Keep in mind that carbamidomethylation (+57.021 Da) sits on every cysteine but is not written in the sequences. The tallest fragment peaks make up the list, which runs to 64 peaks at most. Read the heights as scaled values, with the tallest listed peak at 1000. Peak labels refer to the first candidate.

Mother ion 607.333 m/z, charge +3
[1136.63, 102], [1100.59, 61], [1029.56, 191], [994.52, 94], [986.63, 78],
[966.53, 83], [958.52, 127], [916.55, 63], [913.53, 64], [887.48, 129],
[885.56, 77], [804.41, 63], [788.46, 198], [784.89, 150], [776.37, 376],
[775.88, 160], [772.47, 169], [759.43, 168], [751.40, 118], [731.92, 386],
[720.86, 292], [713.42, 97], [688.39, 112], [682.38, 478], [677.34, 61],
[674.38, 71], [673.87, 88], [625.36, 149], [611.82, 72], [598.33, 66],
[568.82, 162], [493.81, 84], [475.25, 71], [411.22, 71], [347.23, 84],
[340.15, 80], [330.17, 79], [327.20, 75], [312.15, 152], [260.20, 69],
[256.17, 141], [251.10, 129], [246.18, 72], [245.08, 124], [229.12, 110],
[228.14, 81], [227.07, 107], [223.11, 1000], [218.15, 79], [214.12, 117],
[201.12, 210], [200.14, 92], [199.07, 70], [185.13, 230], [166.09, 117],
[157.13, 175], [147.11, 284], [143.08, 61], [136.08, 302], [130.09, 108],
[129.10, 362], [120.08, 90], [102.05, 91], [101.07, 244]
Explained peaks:
147.11 → y1+
246.18 → y2+
347.23 → y3+
788.46 → y7+
916.55 → y8+
1136.63 → y10+
568.82 → y10++
625.36 → y11++
682.38 → y12++
731.92 → y13++
245.08 → b2+
129.10 → y1-H2O+
130.09 → y1-NH3+
673.87 → y12-NH3++
227.07 → b2-H2O+
340.15 → b3-H2O+
102.05 → a1+
136.08 → imm(Y)
Candidate: EDIVNLGYKNDIVTVK (high)
Molecular formula: C81H134N20O27; Theoretical neutral mass: 1818.9727 Da; Explained intensity: 34%; Bonds covered: 10 of 15; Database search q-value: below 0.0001; Protein match: Large ribosomal subunit protein bL9 (rplI, A0A139KNQ1); Protein positions: 7-22; Residues the ladder does not order: E1-D2, G7-Y8, N10-V13
Apparently also in the isolation window: LAAAQAAIEDLK, 2+, precursor 607.34. Ions: b2+ 185.13, b3+ 256.17, y2+ 260.20, b4+ 327.20, y6+ 688.39, y7+ 759.43, y8+ 887.48, y9+ 958.52, y10+ 1029.56, y11+ 1100.59

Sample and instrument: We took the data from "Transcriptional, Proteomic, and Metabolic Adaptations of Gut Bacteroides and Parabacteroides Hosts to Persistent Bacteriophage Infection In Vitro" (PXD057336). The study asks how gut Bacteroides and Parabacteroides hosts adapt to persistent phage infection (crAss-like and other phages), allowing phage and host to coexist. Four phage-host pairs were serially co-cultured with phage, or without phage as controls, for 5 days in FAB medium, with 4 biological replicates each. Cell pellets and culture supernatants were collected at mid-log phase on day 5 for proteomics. Protease: trypsin. Spectra were acquired by HCD fragmentation; the instrument was Orbitrap Exploris 480.